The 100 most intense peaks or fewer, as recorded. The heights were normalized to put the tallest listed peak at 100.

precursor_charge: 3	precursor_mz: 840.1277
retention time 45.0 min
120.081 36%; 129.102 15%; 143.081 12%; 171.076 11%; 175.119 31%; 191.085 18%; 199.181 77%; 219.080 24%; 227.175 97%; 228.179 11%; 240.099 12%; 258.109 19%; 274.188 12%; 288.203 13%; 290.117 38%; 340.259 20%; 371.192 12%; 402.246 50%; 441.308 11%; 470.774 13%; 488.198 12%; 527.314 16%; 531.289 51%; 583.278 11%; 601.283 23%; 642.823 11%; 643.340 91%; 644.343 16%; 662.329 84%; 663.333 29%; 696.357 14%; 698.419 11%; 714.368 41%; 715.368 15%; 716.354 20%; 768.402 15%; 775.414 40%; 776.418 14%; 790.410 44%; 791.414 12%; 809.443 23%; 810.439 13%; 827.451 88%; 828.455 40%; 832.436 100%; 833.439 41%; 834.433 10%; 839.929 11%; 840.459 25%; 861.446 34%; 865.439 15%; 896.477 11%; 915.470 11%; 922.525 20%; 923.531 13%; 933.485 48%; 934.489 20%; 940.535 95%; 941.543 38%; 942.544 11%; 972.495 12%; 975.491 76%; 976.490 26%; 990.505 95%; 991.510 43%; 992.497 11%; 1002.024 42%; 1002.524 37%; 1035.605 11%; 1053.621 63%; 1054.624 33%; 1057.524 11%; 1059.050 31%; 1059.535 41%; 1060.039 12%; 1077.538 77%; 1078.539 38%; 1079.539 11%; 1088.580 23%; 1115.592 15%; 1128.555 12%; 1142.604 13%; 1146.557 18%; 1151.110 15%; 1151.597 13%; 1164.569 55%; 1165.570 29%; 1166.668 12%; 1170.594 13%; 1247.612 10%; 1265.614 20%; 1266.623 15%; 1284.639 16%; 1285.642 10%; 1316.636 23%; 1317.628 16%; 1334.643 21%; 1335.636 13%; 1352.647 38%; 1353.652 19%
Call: ILLTEQEILLSTSSGTGLMEGAVR
Probability correct: 90%
Other candidates: nothing close
Molecular formula: C108H188N28O38S; Calculated mass: 2517.3360 Da; Mass error: +10.0 ppm; Matched intensity: 63%; Bond coverage: 19 of 23; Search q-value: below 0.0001; Source protein: Alanine--glyoxylate transaminase (Amuc_0703, B2UQ05); Taxon: Akkermansia muciniphila
Marked peaks: 175.119 is y1, 199.181 is a2, 227.175 is b2, 228.179 is b2 isotope, 240.099 is EQ-H2O internal, 258.109 is EQ internal, 274.188 is y2, 340.259 is b3, 371.192 is QEI internal, 402.246 is y4, 441.308 is b4, 488.198 is TEQE internal, 531.289 is y5, 662.329 is y6, 663.333 is y6 isotope, 775.414 is y7, 776.418 is y7 isotope, 809.443 is b7-H2O, 827.451 is b7, 828.455 is b7 isotope, 832.436 is y8, 833.439 is y8 isotope, 915.470 is y9-H2O, 922.525 is b8-H2O, 923.531 is b8-H2O isotope, 933.485 is y9, 934.489 is y9 isotope, 940.535 is b8, 941.543 is b8 isotope, 942.544 is b8 2nd isotope, 972.495 is y10-H2O, 990.505 is y10, 991.510 is y10 isotope, 1035.605 is b9-H2O, 1053.621 is b9, 1054.624 is b9 isotope, 1059.535 is y11-H2O, 1077.538 is y11, 1078.539 is y11 isotope, 1079.539 is y11 2nd isotope, 1146.557 is y12-H2O, 1164.569 is y12, 1165.570 is y12 isotope, 1247.612 is y13-H2O, 1265.614 is y13, 1266.623 is y13 isotope, 1334.643 is y14-H2O, 1335.636 is y14-H2O isotope, 1352.647 is y14, 1353.652 is y14 isotope

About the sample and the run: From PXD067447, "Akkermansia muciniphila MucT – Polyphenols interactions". The sample is from Akkermansia muciniphila ATCC BAA-835. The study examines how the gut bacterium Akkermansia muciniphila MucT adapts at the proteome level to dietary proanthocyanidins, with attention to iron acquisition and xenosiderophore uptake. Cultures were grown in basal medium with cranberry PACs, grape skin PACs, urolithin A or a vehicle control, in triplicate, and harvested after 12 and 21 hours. The sample: strain: MucT (ATCC BAA-835); material: cells; medium: basal medium; treatment: vehicle control; time: 21 h. The protease here was trypsin. Mass spectrometer: Orbitrap Exploris 480. Fragmentation method: HCD.